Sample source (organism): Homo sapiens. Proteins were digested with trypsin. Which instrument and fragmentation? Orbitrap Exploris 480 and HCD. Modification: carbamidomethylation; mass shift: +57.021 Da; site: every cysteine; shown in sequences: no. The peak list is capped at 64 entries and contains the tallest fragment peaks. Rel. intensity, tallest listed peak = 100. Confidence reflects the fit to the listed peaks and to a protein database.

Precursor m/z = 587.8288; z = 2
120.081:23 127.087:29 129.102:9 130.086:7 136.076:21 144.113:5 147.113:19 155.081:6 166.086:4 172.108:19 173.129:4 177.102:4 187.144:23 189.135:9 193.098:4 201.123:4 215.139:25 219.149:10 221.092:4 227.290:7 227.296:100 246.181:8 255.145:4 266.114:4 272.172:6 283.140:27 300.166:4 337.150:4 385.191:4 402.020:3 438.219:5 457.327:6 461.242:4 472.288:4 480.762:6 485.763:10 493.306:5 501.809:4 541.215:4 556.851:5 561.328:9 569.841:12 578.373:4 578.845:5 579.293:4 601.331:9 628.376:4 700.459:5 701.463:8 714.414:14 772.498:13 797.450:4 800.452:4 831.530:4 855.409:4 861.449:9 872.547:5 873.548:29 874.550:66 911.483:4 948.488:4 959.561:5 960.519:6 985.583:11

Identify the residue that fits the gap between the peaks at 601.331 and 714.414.
Here the gap is 113.083, a match for leucine or isoleucine (L/I) with its residue mass of 113.084.

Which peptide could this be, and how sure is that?
  TLVM[+15.9949]LETVPR 99%

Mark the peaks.
187.14 [a2], 215.14 [b2], 255.15 [y2-NH3], 272.17 [y2], 461.24 [b4], 472.29 [y4], 480.76 [y8++], 601.33 [y5], 714.41 [y6], 797.45 [y7-CH4SO], 861.45 [y7], 960.52 [y8]

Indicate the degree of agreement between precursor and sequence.
That is an error of +0.3 ppm, since the calculated m/z is 587.8286.

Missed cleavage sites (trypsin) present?
None present.